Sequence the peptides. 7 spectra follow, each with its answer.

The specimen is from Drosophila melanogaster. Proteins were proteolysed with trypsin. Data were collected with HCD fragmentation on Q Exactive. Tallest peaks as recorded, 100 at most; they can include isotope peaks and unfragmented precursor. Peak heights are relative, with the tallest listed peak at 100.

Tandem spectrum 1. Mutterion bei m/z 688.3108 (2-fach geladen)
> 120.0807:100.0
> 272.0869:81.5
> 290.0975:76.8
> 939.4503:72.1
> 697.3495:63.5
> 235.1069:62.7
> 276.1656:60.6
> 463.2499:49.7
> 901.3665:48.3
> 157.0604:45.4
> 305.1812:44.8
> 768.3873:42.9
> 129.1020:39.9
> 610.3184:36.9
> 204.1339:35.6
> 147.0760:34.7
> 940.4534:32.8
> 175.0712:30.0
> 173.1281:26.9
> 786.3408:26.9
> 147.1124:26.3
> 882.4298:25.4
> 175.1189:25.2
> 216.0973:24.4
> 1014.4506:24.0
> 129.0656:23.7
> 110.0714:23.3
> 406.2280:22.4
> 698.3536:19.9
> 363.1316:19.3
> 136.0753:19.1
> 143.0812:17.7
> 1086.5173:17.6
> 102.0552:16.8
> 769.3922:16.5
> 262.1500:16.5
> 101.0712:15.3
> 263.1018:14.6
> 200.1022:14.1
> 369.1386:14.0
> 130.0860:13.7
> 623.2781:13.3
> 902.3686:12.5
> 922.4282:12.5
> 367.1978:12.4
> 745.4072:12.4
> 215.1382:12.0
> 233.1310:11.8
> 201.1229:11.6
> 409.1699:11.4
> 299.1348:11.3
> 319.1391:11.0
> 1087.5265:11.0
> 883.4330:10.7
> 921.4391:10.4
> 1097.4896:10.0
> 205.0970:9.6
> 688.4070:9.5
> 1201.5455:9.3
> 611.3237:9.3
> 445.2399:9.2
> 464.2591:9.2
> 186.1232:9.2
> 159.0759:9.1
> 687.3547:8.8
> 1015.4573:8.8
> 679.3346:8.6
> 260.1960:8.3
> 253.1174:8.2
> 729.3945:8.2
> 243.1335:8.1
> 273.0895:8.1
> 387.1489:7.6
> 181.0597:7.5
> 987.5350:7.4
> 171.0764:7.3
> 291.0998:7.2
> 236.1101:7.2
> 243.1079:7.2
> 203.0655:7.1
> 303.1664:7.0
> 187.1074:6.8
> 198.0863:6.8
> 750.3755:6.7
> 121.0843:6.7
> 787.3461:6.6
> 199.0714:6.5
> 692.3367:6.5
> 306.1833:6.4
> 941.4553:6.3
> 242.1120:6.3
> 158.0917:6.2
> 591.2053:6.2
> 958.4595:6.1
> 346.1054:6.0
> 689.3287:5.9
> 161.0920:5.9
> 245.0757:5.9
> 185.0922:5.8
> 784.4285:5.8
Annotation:
147.1124,y1 +K
204.1339,y2 +G
305.1812,y3 +T
406.2280,y4 +T
463.2499,y5 +G
610.3184,y6 +F
697.3495,y7 +S
768.3873,y8 +A
882.4298,y9 +N
939.4503,y10 +G
1086.5173,y11 +F
1201.5455,y12 +D
175.0712,b2 +SS
290.0975,b3 +D
129.1020,y1-H2O
130.0860,y1-NH3
186.1232,y2-H2O
187.1074,y2-NH3
445.2399,y5-H2O
679.3346,y7-H2O
750.3755,y8-H2O
921.4391,y10-H2O
922.4282,y10-NH3
157.0604,b2-H2O
272.0869,b3-H2O
591.2053,b6-NH3
147.0760,a2
159.0759,internal AS
203.0655,internal SD
205.0970,internal FG
235.1069,internal SF
243.1079,internal GNA
263.1018,internal DF
319.1391,internal FGN
120.0807,imm. F
121.0843,imm. F isotope
236.1101,internal SF isotope
273.0895,b3-H2O isotope
291.0998,b3 isotope
306.1833,y3 isotope
611.3237,y6 isotope
698.3536,y7 isotope
769.3922,y8 isotope
883.4330,y9 isotope
940.4534,y10 isotope
941.4553,y10 2nd isotope
1087.5265,y11 isotope
ID: SSDFGNASFGTTGK (confidence 0.99)
Cleavages seen: 12 of 13; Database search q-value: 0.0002

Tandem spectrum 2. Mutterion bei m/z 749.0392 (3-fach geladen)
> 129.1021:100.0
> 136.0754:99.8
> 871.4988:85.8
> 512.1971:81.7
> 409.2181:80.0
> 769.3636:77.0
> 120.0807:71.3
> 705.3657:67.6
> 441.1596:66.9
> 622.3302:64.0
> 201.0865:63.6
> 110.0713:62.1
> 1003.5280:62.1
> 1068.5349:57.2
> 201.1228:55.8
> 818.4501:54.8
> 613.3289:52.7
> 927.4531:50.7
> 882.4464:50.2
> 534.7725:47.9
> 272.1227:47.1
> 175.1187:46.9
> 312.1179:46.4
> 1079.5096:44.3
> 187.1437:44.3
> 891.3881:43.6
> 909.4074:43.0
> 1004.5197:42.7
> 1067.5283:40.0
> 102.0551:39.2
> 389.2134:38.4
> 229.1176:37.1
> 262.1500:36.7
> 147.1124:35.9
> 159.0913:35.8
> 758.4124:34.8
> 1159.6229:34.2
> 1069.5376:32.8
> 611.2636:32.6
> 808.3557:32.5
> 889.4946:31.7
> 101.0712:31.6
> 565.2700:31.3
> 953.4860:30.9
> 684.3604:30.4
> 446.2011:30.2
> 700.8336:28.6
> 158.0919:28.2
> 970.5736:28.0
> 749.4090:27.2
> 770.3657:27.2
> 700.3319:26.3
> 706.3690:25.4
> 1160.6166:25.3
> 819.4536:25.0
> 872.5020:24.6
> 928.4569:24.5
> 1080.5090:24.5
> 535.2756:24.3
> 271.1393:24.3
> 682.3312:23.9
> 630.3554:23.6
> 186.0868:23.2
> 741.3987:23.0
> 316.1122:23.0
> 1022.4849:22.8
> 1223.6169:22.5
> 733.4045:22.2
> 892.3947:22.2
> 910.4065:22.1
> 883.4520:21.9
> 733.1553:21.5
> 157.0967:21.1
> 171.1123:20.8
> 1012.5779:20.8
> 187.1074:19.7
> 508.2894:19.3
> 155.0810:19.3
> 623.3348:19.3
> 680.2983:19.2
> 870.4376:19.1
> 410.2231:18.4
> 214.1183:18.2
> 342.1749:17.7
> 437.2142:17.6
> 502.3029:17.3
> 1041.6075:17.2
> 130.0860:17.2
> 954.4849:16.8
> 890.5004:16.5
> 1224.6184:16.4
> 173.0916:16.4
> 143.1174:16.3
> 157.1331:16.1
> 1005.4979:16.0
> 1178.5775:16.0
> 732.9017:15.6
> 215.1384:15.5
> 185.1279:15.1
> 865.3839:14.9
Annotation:
175.1187,y1 +R
262.1500,y2 +S
409.2181,y3 +F
508.2894,y4 +V
622.3302,y5 +N
769.3636,y6 +M(+15.99)
882.4464,y7 +L
953.4860,y8 +A
1067.5283,y9 +N
1223.6169,y11 +GV
185.1279,b2 +LA
437.2142,b4 +DH
565.2700,b5 +Q
680.2983,b6 +N(+0.98)
808.3557,b7 +Q
909.4074,b8 +T
1022.4849,b9 +I
1079.5096,b10 +G
1178.5775,b11 +V
682.3312,b13++ +NA
158.0919,y1-NH3
705.3657,y6-CH4SO
818.4501,y7-CH4SO
1003.5280,y9-CH4SO
1159.6229,y11-CH4SO
891.3881,b8-H2O
446.2011,b8-H2O++
157.1331,a2
271.1393,internal GVN
342.1749,internal GVNA
101.0712,imm. Q
110.0713,imm. H
120.0807,imm. F
410.2231,y3 isotope
623.3348,y5 isotope
706.3690,y6-CH4SO isotope
770.3657,y6 isotope
819.4536,y7-CH4SO isotope
883.4520,y7 isotope
892.3947,b8-H2O isotope
910.4065,b8 isotope
954.4849,y8 isotope
1080.5090,b10 isotope
1160.6166,y11-CH4SO isotope
1224.6184,y11 isotope
ID: LADHQN(+0.98)QTIGVNALM(+15.99)NVFSR (confidence 0.98)
Cleavages seen: 17 of 19; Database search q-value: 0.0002

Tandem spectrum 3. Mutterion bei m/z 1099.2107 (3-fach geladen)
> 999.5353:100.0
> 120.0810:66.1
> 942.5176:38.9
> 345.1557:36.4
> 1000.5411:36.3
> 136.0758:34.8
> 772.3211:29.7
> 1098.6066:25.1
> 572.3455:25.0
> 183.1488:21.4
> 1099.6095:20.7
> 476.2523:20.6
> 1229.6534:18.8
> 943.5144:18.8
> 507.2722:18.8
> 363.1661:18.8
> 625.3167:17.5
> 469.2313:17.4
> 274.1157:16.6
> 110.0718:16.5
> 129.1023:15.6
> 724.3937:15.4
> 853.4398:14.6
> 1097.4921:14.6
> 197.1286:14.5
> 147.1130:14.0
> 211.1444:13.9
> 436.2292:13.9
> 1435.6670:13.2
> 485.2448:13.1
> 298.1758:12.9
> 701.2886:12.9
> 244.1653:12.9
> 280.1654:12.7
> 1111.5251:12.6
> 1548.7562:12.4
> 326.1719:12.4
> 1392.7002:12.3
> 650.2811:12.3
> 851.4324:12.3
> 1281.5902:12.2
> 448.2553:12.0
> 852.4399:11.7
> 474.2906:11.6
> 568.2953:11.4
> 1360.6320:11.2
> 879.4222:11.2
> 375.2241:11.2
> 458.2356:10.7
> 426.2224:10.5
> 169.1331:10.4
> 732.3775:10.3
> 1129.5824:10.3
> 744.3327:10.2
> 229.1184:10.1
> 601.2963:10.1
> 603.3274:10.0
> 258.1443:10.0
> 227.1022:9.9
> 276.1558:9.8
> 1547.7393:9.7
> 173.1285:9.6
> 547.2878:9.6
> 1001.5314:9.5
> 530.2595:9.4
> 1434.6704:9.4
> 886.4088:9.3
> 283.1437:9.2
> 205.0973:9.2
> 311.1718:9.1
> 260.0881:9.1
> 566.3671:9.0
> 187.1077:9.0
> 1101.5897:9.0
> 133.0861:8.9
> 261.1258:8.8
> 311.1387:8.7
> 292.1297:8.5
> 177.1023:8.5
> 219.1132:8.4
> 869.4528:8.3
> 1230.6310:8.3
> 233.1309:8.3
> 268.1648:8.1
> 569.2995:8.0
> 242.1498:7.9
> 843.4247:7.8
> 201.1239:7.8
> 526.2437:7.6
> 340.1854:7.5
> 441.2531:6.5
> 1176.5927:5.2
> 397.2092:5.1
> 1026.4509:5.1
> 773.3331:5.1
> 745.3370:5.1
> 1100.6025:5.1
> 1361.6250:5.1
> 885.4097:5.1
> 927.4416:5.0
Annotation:
147.1130,y1 +K
276.1558,y2 +E
375.2241,y3 +V
474.2906,y4 +V
603.3274,y5 +E
732.3775,y6 +E
942.5176,y8 +PI
999.5353,y9 +G
1229.6534,y11 +MV
1392.7002,y12 +Y
205.0973,b2 +GF
292.1297,b3 +S
363.1661,b4 +A
476.2523,b5 +I
1360.6320,b13
843.4247,b16++ +PEV
129.1023,y1-H2O
258.1443,y2-H2O
1281.5902,y22-NH3++
274.1157,b3-H2O
345.1557,b4-H2O
458.2356,b5-H2O
177.1023,a2
448.2553,a5
183.1488,internal LP-CO
201.1239,internal EV-CO
211.1444,internal LP
219.1132,internal AF
227.1022,internal PE
229.1184,internal EV
242.1498,internal LAG
268.1648,internal GPI
283.1437,internal FY-CO
311.1387,internal FY
326.1719,internal PEV
340.1854,internal LPE
397.2092,internal PEVA
469.2313,internal PIEE
568.2953,internal PIEEV
110.0718,imm. H
120.0810,imm. F
136.0758,imm. Y
569.2995,internal PIEEV isotope
943.5144,y8 isotope
1000.5411,y9 isotope
1361.6250,b13 isotope
ID: GFSAILAGDYDHLPEVAFYMVGPIEEVVEK (confidence 0.99)
Cleavages seen: 16 of 29; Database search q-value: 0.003

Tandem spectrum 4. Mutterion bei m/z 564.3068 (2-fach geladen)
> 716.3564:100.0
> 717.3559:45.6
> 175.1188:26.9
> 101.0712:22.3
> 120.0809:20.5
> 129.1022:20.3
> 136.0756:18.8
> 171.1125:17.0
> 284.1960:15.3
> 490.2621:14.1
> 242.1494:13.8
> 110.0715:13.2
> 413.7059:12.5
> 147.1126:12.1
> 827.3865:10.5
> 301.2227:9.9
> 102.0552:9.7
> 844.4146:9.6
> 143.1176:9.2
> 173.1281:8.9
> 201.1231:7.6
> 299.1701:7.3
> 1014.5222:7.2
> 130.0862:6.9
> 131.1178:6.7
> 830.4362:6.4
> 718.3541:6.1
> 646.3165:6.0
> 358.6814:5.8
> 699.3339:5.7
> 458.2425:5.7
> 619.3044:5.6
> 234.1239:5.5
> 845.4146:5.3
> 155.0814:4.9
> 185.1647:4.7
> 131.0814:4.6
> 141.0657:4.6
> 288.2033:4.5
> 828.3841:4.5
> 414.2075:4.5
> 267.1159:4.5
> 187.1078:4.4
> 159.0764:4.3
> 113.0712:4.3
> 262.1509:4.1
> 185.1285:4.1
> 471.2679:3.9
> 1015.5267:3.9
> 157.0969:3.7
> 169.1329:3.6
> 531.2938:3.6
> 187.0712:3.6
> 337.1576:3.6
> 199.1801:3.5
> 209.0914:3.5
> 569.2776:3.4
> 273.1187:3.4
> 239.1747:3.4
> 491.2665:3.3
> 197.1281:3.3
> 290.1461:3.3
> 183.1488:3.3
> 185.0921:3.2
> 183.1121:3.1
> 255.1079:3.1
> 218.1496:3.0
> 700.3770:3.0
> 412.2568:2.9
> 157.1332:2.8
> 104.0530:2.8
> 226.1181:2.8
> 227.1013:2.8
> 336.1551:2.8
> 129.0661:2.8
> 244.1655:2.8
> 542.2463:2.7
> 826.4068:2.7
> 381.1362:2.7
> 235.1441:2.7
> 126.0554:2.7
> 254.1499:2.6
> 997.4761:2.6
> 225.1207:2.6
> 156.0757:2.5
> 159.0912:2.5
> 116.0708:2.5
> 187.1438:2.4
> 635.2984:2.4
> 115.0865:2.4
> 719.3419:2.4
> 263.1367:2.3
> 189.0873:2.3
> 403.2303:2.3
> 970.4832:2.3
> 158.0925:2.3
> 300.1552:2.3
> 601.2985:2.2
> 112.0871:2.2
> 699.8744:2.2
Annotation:
175.1188,y1 +R
290.1461,y2 +D
403.2303,y3 +L
490.2621,y4 +S
619.3044,y5 +E
716.3564,y6 +P
358.6814,y6++
844.4146,y7 +Q
1014.5222,y9 +GL
171.1125,b2 +LG
284.1960,b3 +L
412.2568,b4 +Q
158.0925,y1-NH3
273.1187,y2-NH3
601.2985,y5-H2O
699.3339,y6-NH3
826.4068,y7-H2O
827.3865,y7-NH3
413.7059,y7-H2O++
143.1176,a2
173.1281,internal SL-CO
183.1121,internal SL-H2O
201.1231,internal SL
209.0914,internal PE-H2O
226.1181,internal QP
227.1013,internal PE
242.1494,internal LQ
299.1701,internal GLQ
542.2463,internal PESLD
101.0712,imm. Q
102.0552,imm. E
112.0871,imm. R-NH3
414.2075,y7-H2O++ isotope
491.2665,y4 isotope
717.3559,y6 isotope
718.3541,y6 2nd isotope
828.3841,y7-NH3 isotope
845.4146,y7 isotope
1015.5267,y9 isotope
ID: LGLQPESLDR (confidence 0.99)
Cleavages seen: 9 of 9; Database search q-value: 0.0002

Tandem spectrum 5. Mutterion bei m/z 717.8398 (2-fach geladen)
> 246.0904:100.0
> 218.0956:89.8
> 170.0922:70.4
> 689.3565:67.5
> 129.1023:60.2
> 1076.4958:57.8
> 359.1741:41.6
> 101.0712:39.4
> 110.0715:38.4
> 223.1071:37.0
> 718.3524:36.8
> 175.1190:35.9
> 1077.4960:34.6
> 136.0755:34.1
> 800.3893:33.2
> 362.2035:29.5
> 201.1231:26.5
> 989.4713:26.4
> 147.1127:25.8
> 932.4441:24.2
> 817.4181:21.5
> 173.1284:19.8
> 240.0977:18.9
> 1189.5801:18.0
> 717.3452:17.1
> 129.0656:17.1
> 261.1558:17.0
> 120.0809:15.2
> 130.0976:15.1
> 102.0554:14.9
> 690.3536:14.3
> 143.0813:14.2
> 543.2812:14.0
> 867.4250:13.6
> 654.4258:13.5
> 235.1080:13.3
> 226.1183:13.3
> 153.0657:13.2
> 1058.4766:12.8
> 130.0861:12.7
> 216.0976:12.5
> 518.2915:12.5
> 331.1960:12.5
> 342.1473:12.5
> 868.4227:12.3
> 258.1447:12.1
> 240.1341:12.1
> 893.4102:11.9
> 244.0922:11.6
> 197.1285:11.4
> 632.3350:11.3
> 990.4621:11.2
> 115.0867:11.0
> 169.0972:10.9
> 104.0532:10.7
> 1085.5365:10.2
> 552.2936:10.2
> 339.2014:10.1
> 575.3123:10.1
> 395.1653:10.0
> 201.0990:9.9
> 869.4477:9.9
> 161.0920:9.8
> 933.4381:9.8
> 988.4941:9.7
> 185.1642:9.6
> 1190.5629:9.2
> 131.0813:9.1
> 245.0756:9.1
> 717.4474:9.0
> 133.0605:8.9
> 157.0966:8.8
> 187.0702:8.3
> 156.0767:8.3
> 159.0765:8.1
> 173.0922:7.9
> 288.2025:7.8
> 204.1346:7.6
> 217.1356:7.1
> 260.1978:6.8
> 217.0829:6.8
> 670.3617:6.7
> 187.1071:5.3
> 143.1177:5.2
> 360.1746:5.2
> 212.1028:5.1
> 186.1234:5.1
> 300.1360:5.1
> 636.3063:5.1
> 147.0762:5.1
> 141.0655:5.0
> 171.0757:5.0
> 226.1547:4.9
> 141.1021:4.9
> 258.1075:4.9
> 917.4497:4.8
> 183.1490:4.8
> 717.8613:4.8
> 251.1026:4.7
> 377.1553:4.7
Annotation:
147.1127,y1 +K
204.1346,y2 +G
261.1558,y3 +G
362.2035,y4 +T
518.2915,y6 +GV
575.3123,y7 +G
632.3350,y8 +G
689.3565,y9 +G
817.4181,y10 +Q
932.4441,y11 +N(+0.98)
989.4713,y12 +G
1076.4958,y13 +S
1189.5801,y14 +I
246.0904,b2 +NM
359.1741,b3 +I
129.1023,y1-H2O
130.0861,y1-NH3
186.1234,y2-H2O
187.1071,y2-NH3
800.3893,y10-NH3
1058.4766,y13-H2O
342.1473,b3-NH3
218.0956,a2
131.0813,internal TG-CO
141.0655,internal TG-H2O
157.0966,internal GV
159.0765,internal TG
173.1284,internal IS-CO
201.1231,internal IS
216.0976,internal TGG
240.1341,internal ISG-H2O
244.0922,internal N(+0.98)Q
258.1447,internal ISG
101.0712,imm. Q
104.0532,imm. M
360.1746,b3 isotope
690.3536,y9 isotope
1077.4960,y13 isotope
ID: NMISGN(+0.98)QGGGGVTGGK (confidence 0.90)
Cleavages seen: 13 of 15; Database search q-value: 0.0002

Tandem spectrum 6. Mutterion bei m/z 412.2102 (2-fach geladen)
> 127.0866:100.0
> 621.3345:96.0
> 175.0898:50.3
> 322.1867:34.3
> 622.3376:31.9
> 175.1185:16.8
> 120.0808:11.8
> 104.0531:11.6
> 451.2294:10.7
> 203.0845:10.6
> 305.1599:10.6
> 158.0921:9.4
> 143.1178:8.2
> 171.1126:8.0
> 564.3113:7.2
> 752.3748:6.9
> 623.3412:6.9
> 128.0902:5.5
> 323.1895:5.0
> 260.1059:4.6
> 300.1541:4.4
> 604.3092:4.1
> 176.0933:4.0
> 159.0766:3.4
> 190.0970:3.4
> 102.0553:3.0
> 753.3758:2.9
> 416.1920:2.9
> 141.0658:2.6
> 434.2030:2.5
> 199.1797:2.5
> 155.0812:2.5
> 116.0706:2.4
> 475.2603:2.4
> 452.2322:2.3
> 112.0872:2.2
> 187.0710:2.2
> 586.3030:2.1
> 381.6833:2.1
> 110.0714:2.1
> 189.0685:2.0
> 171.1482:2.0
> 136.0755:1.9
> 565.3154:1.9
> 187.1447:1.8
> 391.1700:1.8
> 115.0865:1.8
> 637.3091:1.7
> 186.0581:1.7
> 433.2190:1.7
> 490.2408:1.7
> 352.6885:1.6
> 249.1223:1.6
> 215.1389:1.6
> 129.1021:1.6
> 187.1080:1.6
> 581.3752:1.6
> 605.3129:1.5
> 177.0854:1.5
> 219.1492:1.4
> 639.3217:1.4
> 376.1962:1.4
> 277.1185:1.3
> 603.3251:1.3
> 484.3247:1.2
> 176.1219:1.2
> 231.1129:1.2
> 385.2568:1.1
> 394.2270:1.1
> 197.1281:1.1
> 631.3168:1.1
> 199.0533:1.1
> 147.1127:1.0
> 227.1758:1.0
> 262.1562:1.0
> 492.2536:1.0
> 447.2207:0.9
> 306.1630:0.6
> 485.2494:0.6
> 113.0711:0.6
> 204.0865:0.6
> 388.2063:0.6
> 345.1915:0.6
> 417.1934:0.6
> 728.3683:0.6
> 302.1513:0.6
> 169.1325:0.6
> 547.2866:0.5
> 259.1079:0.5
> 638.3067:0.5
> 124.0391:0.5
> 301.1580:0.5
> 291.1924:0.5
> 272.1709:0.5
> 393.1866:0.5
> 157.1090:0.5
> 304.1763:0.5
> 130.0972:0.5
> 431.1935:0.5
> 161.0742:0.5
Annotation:
175.1185,y1 +R
322.1867,y2 +F
451.2294,y3 +E
564.3113,y4 +L
621.3345,y5 +G
752.3748,y6 +M
203.0845,b2 +AM
260.1059,b3 +G
157.1090,y1-H2O
158.0921,y1-NH3
304.1763,y2-H2O
305.1599,y2-NH3
433.2190,y3-H2O
434.2030,y3-NH3
547.2866,y4-NH3
603.3251,y5-H2O
604.3092,y5-NH3
175.0898,a2
143.1178,internal GL-CO
161.0742,internal MG-CO
171.1126,internal GL
189.0685,internal MG
249.1223,internal EF-CO
259.1079,internal EF-H2O
277.1185,internal EF
300.1541,internal GLE
302.1513,internal MGL
431.1935,internal MGLE
447.2207,internal GLEF
102.0553,imm. E
104.0531,imm. M
112.0872,imm. R-NH3
120.0808,imm. F
176.0933,a2 isotope
176.1219,y1 isotope
204.0865,b2 isotope
301.1580,internal GLE isotope
306.1630,y2-NH3 isotope
323.1895,y2 isotope
452.2322,y3 isotope
565.3154,y4 isotope
605.3129,y5-NH3 isotope
622.3376,y5 isotope
623.3412,y5 2nd isotope
753.3758,y6 isotope
ID: AMGLEFR (confidence 0.99)
Cleavages seen: 6 of 6; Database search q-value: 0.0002

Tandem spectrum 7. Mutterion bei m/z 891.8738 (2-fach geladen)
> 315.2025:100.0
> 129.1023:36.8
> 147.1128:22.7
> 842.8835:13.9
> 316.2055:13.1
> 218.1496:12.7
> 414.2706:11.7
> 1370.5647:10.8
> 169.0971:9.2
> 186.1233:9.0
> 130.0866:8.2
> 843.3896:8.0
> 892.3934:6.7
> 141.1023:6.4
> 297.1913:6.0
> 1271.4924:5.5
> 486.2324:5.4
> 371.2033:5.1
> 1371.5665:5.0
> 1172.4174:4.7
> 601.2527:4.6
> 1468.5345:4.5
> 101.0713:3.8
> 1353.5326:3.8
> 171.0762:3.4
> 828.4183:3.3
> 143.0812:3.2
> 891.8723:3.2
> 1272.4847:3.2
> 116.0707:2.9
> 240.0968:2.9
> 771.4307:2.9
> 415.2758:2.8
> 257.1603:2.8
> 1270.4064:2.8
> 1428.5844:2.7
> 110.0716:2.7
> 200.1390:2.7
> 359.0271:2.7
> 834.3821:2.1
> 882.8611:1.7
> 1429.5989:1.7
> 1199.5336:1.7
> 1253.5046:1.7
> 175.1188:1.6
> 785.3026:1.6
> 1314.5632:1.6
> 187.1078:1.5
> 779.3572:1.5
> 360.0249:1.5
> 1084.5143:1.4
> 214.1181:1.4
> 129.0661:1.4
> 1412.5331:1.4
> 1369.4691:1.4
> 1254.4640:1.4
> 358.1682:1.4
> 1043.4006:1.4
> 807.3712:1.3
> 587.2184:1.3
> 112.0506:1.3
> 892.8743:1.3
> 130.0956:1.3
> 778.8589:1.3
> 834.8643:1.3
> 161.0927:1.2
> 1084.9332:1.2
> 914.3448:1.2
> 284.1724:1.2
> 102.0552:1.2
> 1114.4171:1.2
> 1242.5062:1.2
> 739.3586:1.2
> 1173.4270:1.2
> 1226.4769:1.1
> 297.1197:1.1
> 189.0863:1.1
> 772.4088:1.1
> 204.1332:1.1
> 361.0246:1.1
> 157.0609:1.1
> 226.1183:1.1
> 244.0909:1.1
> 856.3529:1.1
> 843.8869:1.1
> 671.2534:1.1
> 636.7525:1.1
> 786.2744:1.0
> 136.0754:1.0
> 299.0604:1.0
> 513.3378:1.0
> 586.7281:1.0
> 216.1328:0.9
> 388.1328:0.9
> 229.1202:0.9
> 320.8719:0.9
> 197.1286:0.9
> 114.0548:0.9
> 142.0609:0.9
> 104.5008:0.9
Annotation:
147.1128,y1 +K
218.1496,y2 +A
315.2025,y3 +P
414.2706,y4 +V
513.3378,y5 +V
771.4307,y7 +EE
1412.5331,y12
856.3529,y15++ +GKN
129.0661,b2 +AG
257.1603,b3 +K
371.2033,b4 +N
486.2324,b5 +D
601.2527,b6 +D
1270.4064,b11
1369.4691,b12 +V
1468.5345,b13 +V
129.1023,y1-H2O
130.0866,y1-NH3
200.1390,y2-H2O
297.1913,y3-H2O
1084.5143,y10-H3PO4
1199.5336,y11-H3PO4
1314.5632,y12-H3PO4
778.8589,y14-H3PO4++
807.3712,y15-H3PO4++
785.3026,b8-H3PO4
914.3448,b9-H3PO4
1043.4006,b10-H3PO4
1172.4174,b11-H3PO4
586.7281,b11-H3PO4++
1271.4924,b12-H3PO4
1370.5647,b13-H3PO4
101.0713,a2
842.8835,p-H3PO4++
882.8611,p-H2O++
891.8723,p++
141.1023,internal PA-CO
169.0971,internal PA
186.1233,internal GK
197.1286,internal VP
229.1202,internal EV
388.1328,internal EEE
102.0552,imm. E
316.2055,y3 isotope
415.2758,y4 isotope
779.3572,y14-H3PO4++ isotope
843.3896,p-H3PO4++ isotope
843.8869,p-H3PO4++ 2nd isotope
1173.4270,b11-H3PO4 isotope
1272.4847,b12-H3PO4 isotope
1371.5665,b13-H3PO4 isotope
ID: AGKNDDS(+79.97)DEEEVVPAK (confidence 0.95)
Cleavages seen: 12 of 15; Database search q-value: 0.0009